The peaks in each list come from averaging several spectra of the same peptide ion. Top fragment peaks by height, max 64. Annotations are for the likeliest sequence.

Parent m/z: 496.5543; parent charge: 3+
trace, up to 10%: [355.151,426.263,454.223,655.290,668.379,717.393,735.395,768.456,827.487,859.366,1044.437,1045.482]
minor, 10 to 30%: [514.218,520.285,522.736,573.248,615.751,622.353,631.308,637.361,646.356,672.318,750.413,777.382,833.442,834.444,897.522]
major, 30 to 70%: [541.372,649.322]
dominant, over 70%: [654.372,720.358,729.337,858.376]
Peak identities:
y8-NH3++ 514.218
y8++ 522.736
y4 573.248
y10++ 615.751
y5-NH3 655.290
y5 672.318
y6 729.337
y7 858.376
y7 iso1 859.366
y8 1044.437
Call: AWDAWEGVTC[Carbamidomethyl]HR
How sure: 0.99
Modified residues: carbamidomethylation on C10 | Formula: C65H90N20O19S | Explained intensity: 37%

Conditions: Material from Zea mays was analysed. The fragments were produced by CID.